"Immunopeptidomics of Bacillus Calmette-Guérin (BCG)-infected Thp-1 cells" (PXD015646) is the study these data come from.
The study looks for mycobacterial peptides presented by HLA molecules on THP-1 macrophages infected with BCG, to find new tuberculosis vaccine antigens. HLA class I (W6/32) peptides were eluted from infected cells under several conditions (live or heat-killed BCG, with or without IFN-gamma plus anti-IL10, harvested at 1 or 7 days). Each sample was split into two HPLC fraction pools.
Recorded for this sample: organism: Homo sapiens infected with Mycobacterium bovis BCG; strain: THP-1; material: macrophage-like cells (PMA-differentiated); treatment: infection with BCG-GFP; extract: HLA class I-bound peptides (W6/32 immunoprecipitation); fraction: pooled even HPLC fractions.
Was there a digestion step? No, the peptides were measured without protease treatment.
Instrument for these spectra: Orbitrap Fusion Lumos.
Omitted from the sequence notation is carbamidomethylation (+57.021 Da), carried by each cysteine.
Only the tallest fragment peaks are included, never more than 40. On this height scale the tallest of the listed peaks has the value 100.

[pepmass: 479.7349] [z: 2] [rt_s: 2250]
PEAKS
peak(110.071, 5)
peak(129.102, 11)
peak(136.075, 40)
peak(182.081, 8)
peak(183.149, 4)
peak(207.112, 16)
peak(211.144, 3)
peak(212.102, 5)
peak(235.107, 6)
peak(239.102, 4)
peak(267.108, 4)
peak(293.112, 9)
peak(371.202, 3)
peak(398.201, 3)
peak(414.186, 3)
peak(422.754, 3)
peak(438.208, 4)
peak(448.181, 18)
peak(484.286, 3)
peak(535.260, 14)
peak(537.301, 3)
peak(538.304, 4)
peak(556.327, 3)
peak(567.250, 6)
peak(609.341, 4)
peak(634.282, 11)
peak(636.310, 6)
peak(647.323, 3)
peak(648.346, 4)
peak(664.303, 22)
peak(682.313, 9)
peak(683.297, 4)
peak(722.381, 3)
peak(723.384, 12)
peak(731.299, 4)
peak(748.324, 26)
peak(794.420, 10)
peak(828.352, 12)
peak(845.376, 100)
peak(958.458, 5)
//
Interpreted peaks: 110.071 -> imm(H); 136.075 -> imm(Y); 182.081 -> y1; 183.149 -> a2; 211.144 -> b2; 212.102 -> PN internal; 267.108 -> HE internal; 293.112 -> y2-H2O; 398.201 -> PNSV internal; 414.186 -> y7-H2O++; 438.208 -> NSVH internal; 448.181 -> y3; 535.260 -> PNSVH internal; 634.282 -> y5; 648.346 -> b6; 664.303 -> PNSVHE internal; 731.299 -> y6-NH3; 748.324 -> y6; 828.352 -> y7-NH3; 845.376 -> y7; 958.458 -> p
Leading candidate: LPNSVHEY (firm)
Modifications: none; Molecular formula: C43H63N11O14; Monoisotopic mass: 957.4556 Da; Matched intensity: 73%; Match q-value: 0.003; Source protein: Integrin alpha-1 (ITGA1, P56199); Measured neutral mass: 957.455 Da